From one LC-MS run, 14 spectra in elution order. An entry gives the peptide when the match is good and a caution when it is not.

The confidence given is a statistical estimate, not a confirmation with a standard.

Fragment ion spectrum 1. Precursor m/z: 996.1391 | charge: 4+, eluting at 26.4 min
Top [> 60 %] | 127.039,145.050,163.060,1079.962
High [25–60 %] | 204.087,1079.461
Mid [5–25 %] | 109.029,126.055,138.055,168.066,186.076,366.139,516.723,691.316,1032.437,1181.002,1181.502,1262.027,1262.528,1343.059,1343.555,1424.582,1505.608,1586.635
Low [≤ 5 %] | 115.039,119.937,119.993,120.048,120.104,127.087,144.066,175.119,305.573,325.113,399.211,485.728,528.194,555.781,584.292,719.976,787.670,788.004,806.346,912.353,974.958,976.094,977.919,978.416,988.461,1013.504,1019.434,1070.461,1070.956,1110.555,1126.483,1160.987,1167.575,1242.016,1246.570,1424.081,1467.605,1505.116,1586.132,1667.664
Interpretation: YRC[+57.0215]N[+2026.6870]DTIPEDYESHR (90%)
Annotation: oxonium HexNAc fragment 138.06; oxonium HexNAc fragment 144.07; oxonium HexNAc-2H2O 168.07; y1 175.12; oxonium HexNAc-H2O 186.08; oxonium HexNAc 204.09; oxonium HexHexNAc 366.14; y3 399.21; y8²⁺ 516.72; oxonium Hex2HexNAc 528.19; y5 691.32; Y1³⁺ 719.98; Y2³⁺ 787.67; Y2³⁺+i 788.00; y6 806.35; Y0²⁺ 977.92; Y0²⁺+i 978.42; y8 1032.44; Y1²⁺ 1079.46; Y1²⁺+i 1079.96; Y2²⁺ 1181.00; Y2²⁺+i 1181.50; y10 1246.57; Y3²⁺ 1262.03; Y3²⁺+i 1262.53; Y4²⁺ 1343.06; Y4²⁺+i 1343.56; Y5²⁺ 1424.08; Y5²⁺+i 1424.58

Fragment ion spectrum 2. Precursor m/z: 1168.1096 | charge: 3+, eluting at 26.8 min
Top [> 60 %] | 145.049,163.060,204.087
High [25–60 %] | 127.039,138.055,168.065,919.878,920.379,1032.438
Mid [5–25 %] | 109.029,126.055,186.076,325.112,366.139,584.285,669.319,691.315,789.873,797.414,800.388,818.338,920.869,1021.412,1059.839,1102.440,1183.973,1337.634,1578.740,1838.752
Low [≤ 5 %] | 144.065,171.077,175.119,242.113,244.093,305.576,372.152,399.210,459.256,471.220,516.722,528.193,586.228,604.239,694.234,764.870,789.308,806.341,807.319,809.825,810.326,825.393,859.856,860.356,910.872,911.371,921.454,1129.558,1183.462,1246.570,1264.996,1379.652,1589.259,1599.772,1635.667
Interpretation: C[+57.0215]N[+1864.6342]DTIPEDYESHR at M+2 (90%)
Annotation: oxonium HexNAc fragment 138.06; oxonium HexNAc fragment 144.07; oxonium HexNAc-2H2O 168.07; y1 175.12; oxonium HexNAc-H2O 186.08; oxonium HexNAc 204.09; oxonium HexHexNAc 366.14; y3 399.21; y8²⁺ 516.72; oxonium Hex2HexNAc 528.19; b5-H2O 586.23; b5 604.24; y5 691.32; y6-NH3 789.31; y6 806.34; Y0²⁺ 818.34; Y1²⁺ 919.88; Y1²⁺+i 920.38; Y2²⁺ 1021.41; y8 1032.44; Y3²⁺ 1102.44; Y4²⁺ 1183.46; Y4²⁺+i 1183.97; y10 1246.57; Y0 1635.67; Y1 1838.75

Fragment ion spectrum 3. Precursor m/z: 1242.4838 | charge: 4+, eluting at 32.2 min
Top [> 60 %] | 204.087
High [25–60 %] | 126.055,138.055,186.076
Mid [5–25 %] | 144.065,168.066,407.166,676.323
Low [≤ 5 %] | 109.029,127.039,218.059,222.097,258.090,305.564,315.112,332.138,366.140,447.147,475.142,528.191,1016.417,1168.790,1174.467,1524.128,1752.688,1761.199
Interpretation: not identified

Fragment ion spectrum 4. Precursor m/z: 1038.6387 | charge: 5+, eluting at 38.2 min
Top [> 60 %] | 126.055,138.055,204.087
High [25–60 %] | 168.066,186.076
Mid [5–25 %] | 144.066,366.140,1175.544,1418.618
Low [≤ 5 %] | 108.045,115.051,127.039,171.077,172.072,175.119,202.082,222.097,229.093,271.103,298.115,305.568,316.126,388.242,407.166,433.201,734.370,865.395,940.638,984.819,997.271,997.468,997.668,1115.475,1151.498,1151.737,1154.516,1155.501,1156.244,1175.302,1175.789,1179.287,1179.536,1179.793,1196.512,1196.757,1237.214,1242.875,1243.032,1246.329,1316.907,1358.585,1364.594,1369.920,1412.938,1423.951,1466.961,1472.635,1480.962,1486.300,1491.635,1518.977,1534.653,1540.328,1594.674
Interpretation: GGNSNGALC[+57.0215]HFPFLYNNRN[+1809.6661]YTDC[+57.0215]TSEGRR at M+2 (90%)
Annotation: b2 115.05; oxonium HexNAc fragment 138.06; oxonium HexNAc fragment 144.07; oxonium HexNAc-2H2O 168.07; internal GN 172.07; y1 175.12; oxonium HexNAc-H2O 186.08; internal NS 202.08; oxonium HexNAc 204.09; b3 229.09; b4-H2O 298.12; b4 316.13; oxonium HexHexNAc 366.14; y3 388.24; y7²⁺ 433.20; y7 865.40; b11 1115.48; Y1+Fuc³⁺ 1242.88; y11 1358.59; Y4³⁺ 1369.92; Y5³⁺ 1423.95

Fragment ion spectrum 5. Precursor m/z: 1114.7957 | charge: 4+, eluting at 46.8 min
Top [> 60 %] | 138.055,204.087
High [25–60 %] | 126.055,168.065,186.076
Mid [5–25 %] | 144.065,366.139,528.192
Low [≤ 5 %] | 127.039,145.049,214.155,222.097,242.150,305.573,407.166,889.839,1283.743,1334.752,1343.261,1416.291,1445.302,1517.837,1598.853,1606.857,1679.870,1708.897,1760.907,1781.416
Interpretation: no confident match

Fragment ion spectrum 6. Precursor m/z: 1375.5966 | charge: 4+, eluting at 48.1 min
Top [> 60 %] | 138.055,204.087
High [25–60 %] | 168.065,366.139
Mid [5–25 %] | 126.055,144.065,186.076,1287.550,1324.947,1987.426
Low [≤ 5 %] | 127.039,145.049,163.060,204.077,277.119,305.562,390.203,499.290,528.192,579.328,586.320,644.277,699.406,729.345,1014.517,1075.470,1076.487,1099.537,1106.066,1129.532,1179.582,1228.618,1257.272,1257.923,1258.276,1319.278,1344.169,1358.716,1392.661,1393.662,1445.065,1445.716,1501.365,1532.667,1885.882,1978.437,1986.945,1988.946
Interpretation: FELLGC[+57.0215]ELHGC[+57.0215]SEPLGLKNNTIPDSQMSASSSYK carrying about 1728 Da of N-glycan of unsettled composition, taking the precursor as the M+2 isotope peak (90%)
Annotation: oxonium HexNAc fragment 138.06; oxonium HexNAc fragment 144.07; oxonium HexNAc-2H2O 168.07; oxonium HexNAc-H2O 186.08; oxonium HexNAc 204.09; b2 277.12; oxonium HexHexNAc 366.14; b3 390.20; oxonium Hex2HexNAc 528.19; y12²⁺ 644.28; y7 729.35; y10 1075.47; b9 1099.54; Y0³⁺ 1257.27; y12 1287.55; Y1³⁺ 1324.95; Y2³⁺ 1392.66; b13 1532.67; Y1²⁺ 1986.95

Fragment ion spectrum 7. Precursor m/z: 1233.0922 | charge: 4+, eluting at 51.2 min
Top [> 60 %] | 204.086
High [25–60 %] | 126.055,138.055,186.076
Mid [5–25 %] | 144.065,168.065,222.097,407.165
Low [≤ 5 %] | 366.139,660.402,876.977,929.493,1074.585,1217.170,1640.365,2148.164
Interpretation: not identified

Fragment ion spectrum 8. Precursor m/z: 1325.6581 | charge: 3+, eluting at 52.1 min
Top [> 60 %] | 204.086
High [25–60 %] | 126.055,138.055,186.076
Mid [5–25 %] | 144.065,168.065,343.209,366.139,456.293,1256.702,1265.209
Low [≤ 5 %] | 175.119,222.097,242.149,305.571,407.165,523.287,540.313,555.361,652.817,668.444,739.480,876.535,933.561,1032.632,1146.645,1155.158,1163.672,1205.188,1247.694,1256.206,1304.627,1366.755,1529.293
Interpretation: QLINALQINNTAVGHALVLPAR carrying about 1648 Da of N-glycan of unsettled composition, taking the precursor as the M+1 isotope peak (90%)
Annotation: oxonium HexNAc fragment 138.06; oxonium HexNAc fragment 144.07; oxonium HexNAc-2H2O 168.07; y1 175.12; oxonium HexNAc-H2O 186.08; oxonium HexNAc 204.09; b2 242.15; y3 343.21; oxonium HexHexNAc 366.14; y4 456.29; b5-NH3 523.29; b5 540.31; y5 555.36; y6 668.44; y7 739.48; y8 876.54; y9 933.56; y10 1032.63; Y0²⁺ 1163.67; Y1²⁺ 1265.21; Y2²⁺ 1366.76

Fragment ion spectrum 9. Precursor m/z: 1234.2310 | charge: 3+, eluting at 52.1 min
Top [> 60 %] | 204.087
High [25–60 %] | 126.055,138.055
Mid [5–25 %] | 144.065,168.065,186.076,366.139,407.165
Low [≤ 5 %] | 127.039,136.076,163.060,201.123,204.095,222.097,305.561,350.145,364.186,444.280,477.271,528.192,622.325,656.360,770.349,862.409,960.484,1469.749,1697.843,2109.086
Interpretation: unidentified

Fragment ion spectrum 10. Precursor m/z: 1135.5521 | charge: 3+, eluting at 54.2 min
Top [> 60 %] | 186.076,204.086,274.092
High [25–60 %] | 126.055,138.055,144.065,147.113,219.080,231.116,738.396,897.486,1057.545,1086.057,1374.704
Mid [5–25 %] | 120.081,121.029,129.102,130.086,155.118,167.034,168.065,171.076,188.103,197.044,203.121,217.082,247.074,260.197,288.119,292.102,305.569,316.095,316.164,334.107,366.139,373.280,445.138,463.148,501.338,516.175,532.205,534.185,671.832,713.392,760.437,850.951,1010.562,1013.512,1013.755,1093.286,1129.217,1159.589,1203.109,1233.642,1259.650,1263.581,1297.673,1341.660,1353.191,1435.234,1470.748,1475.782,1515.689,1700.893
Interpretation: VMLSFGPSGATPQPPGVDLPSPSRPEK plus O-linked sugar of composition HexNAc1Hex1NeuAc1 (+656.228 Da), site not determined (90%)
Annotation: F immonium 120.08; y1-H2O 129.10; y1-NH3 130.09; oxonium HexNAc fragment 138.06; oxonium HexNAc fragment 144.07; y1 147.11; oxonium HexNAc-2H2O 168.07; oxonium HexNAc-H2O 186.08; a2 203.12; oxonium HexNAc 204.09; b2 231.12; oxonium NeuAc-H2O 274.09; oxonium NeuAc 292.10; oxonium HexHexNAc 366.14; y6 713.39; y14²⁺ 738.40; y16²⁺ 850.95; y8 897.49; y9 1010.56; y21²⁺ 1057.55; y22²⁺ 1086.06; y23²⁺ 1159.59; y24²⁺ 1203.11; y25²⁺ 1259.65; Y0²⁺ 1374.70; y14 1475.78; y16 1700.89

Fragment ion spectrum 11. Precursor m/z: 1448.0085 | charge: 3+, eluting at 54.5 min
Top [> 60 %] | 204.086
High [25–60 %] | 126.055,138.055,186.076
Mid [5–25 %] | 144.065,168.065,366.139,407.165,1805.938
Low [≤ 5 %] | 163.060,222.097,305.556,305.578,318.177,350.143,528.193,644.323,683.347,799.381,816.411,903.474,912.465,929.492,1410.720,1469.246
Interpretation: unassigned

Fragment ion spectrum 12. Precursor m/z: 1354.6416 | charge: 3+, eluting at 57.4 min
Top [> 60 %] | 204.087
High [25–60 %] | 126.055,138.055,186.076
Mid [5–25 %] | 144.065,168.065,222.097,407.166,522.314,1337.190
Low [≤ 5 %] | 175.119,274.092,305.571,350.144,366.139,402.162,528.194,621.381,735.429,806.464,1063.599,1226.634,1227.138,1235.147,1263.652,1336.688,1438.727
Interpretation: LGLSFNSITVMENGSLANVPHLR carrying about 1591 Da of N-glycan of unsettled composition, taking the precursor as the M+2 isotope peak (90%)
Annotation: oxonium HexNAc fragment 138.06; oxonium HexNAc fragment 144.07; oxonium HexNAc-2H2O 168.07; y1 175.12; oxonium HexNAc-H2O 186.08; oxonium HexNAc 204.09; oxonium HexHexNAc 366.14; y4 522.31; oxonium Hex2HexNAc 528.19; y5 621.38; y6 735.43; y7 806.46; y10 1063.60; Y0²⁺ 1235.15; Y1²⁺ 1336.69; Y1²⁺+i 1337.19

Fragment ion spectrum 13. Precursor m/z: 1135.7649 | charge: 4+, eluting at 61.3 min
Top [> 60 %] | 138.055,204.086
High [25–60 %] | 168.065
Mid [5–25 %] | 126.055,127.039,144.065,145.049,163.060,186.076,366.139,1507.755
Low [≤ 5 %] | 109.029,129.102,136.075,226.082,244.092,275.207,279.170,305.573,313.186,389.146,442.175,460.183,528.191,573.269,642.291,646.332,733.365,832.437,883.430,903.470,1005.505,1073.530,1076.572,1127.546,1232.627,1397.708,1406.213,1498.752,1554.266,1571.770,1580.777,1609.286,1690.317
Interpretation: no reliable match

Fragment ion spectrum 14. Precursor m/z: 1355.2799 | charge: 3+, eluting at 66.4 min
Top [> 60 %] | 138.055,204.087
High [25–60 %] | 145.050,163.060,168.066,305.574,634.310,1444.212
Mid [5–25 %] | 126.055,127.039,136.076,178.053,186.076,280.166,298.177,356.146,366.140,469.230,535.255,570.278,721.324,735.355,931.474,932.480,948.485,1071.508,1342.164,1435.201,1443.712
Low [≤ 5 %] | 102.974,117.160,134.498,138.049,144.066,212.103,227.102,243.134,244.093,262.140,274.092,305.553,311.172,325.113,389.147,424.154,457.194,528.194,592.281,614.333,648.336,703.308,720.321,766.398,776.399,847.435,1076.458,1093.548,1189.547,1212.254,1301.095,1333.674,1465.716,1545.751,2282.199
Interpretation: ENYAELLDDGFLKN[+1378.4757]ITAQIC[+57.0215]IDK at M+2 (90%)
Annotation: Y immonium 136.08; oxonium HexNAc fragment 138.06; oxonium HexNAc fragment 144.07; oxonium HexNAc-2H2O 168.07; oxonium HexNAc-H2O 186.08; oxonium HexNAc 204.09; internal EL 243.13; b2 244.09; y2 262.14; oxonium HexHexNAc 366.14; b3-H2O 389.15; oxonium Hex2HexNAc 528.19; y4 535.26; y5 648.34; b6 720.32; b6+i 721.32; y6 776.40; y7 847.44; y8 948.49; Y0²⁺ 1342.16; Y1²⁺ 1443.71; Y1²⁺+i 1444.21

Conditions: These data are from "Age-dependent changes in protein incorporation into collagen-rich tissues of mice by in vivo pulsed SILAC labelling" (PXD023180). Derived from Mus musculus. Sample details: treatment: pulsed SILAC heavy lysine diet. Enzymatic digestion was performed using trypsin. Precursors were fragmented using HCD.